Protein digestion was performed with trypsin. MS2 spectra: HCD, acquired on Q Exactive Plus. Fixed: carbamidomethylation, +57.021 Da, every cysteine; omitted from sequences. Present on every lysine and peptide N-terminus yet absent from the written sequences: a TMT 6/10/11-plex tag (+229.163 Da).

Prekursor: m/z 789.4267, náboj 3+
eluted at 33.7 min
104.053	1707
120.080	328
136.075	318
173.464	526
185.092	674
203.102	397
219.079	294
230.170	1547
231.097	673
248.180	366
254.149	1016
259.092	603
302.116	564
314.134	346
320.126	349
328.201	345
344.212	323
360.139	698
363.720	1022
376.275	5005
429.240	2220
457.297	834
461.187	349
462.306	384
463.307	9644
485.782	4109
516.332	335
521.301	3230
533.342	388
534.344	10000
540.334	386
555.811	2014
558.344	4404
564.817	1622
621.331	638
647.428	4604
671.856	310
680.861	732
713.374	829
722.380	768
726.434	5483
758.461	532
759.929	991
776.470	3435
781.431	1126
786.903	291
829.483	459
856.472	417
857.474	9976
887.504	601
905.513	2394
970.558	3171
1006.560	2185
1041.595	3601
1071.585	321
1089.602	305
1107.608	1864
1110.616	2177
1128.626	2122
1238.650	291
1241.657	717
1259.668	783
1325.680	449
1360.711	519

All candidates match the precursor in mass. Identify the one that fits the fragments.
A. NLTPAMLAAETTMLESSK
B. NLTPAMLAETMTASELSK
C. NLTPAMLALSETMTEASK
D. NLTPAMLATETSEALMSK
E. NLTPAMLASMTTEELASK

Pick E, NLTPAMLASMTTEELASK.

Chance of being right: 0.99
Labelled peaks:
534.344: y3
857.474: b6
463.307: y2
726.434: b5
376.275: y1
647.428: y4
558.344: b3
1041.595: b8
776.470: y5
970.558: b7
905.513: y6
1006.560: y7
1110.616: b9-H2O
1128.626: b9
1107.608: y8
104.053: immonium M
230.170: whole tag
457.297: b2
1259.668: b10
1241.657: b10-H2O
360.139: int(TEE)
185.092: int(TT-H2O)
231.097: int(TE)
259.092: int(EE)
887.504: y6-H2O
302.116: int(SMT-H2O)
758.461: y5-H2O
1360.711: b11
829.483: a6
1325.680: y10
203.102: int(TT)
540.334: b3-H2O
320.126: int(SMT)
461.187: int(TTEE)
516.332: y3-H2O
344.212: b1
1089.602: y8-H2O
219.079: int(SM)
1238.650: y9